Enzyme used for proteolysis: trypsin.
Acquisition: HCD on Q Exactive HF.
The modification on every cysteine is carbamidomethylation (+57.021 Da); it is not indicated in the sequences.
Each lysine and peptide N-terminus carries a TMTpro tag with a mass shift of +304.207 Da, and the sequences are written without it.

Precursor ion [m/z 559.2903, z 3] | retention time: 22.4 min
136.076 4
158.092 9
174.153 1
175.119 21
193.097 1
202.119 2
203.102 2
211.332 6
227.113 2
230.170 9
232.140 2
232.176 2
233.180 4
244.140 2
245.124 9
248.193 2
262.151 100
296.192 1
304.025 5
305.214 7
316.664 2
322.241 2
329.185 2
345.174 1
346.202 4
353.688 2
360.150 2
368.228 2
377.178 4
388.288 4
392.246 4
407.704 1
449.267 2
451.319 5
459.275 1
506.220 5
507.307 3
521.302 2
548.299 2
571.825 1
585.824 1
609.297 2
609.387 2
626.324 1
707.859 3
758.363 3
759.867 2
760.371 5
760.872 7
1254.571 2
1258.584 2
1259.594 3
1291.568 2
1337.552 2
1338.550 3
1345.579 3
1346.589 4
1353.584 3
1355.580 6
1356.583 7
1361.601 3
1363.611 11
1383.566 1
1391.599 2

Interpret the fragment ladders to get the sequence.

With a charge of 3+, the precursor at m/z 559.2903 amounts to 1674.849 Da as a neutral molecule.

The y ladder begins at 19.018 (water plus a proton) and is read from the C-terminus:
y1 175.119: +156.101 = R
y2 262.151: +87.032 = S
y3 377.178: +115.027 = D
y4 506.220: +129.042 = E
From: last y ion; to: whole peptide (MH+); difference: 1169.64 = residues not identified by this step

Stepping through the b ions from the N-terminus, beginning from a proton (1.007):
b1 392.246: +391.239 = S with the terminal +304.21
b2 449.267: +57.021 = G
b3 609.297: +160.030 = C(+57.02)

From b 609.297, y 506.220 and the neutral mass: 561.35 = a gap that may be E + K(+304.21) (this step gives no order)

The steps fix SGC[561.35]EDSR, where a mass stands for residues that they leave open.

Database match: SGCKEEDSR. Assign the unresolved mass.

The gap of 561.35 is K(+304.21)E, calculated 561.345.
The peptide's calculated mass is 1674.849 Da.

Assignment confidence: secure
Ions assigned: y1-17 158.092, y1 175.119, y2-18 244.140, y2-17 245.124, y2 262.151, intact tag 305.214, y3-17 360.150, y3 377.178, b1 392.246, b2 449.267, y4 506.220, b4^2+ 521.302, b5^2+ 585.824, b3 609.297, b7^2+ 707.859